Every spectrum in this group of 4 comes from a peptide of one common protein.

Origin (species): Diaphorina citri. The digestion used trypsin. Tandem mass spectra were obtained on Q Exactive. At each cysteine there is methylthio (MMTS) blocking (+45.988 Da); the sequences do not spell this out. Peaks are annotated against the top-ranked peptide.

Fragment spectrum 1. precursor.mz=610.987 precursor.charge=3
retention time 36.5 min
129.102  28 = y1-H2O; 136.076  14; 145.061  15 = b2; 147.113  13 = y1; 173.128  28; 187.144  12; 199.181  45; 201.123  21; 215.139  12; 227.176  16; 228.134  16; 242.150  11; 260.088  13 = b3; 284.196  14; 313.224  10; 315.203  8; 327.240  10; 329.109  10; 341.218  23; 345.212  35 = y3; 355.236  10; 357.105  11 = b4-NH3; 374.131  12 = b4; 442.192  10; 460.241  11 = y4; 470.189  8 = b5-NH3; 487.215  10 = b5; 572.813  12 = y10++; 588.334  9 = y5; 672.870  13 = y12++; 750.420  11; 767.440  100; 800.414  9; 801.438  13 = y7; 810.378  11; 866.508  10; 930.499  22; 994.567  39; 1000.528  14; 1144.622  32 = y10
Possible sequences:
1) SGDNITVTIENVKDPTK, 99%

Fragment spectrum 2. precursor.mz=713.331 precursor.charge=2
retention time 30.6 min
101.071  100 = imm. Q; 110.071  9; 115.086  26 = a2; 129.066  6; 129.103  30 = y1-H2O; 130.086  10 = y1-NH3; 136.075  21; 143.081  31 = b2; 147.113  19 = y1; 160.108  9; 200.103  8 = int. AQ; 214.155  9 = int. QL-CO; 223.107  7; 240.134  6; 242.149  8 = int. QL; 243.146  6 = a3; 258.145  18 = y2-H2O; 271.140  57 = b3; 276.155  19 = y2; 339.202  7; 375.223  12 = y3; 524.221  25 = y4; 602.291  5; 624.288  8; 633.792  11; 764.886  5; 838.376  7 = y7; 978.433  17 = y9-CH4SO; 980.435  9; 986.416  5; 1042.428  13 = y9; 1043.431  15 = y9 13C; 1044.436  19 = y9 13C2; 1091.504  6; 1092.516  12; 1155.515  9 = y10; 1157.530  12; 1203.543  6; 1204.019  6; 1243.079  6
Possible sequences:
1) AAQLGM[+15.9949]NTVCVEK, 99%

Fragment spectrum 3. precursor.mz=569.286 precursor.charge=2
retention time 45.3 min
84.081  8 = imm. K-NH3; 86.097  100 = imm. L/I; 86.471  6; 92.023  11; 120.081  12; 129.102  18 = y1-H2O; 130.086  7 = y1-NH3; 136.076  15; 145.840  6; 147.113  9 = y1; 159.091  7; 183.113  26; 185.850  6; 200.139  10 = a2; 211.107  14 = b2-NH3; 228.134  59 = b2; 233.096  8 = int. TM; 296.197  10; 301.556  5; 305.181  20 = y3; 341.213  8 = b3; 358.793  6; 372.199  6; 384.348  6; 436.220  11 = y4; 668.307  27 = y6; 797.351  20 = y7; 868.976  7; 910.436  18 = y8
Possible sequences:
1) LNLETMMGTK, 99%

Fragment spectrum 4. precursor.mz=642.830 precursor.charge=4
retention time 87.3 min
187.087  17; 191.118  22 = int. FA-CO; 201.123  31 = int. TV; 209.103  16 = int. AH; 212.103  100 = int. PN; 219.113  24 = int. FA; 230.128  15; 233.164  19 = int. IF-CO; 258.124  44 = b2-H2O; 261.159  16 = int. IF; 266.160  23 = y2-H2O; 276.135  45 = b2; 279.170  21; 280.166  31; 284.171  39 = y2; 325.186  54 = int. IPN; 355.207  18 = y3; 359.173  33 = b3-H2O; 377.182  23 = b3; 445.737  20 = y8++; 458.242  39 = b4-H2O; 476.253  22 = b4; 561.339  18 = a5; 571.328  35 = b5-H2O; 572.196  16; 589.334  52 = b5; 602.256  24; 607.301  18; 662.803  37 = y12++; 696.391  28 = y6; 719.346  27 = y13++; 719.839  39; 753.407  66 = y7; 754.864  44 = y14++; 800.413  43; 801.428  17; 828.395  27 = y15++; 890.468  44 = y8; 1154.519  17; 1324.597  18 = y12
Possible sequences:
1) FQTVIPNIFAIGDCIHGPMLAHK, 99%

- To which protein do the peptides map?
  dihydrolipoyl dehydrogenase (LOC103525038, A0A3Q0IP13).

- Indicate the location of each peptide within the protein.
  AAQLGMNTVCVEK (50-62), LNLETMMGTK (108-117), SGDNITVTIENVKDPTK (614-630), FQTVIPNIFAIGDCIHGPMLAHK (673-695).

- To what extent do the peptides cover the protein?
  The sequence coverage is 63 of 752 residues, equal to 8%.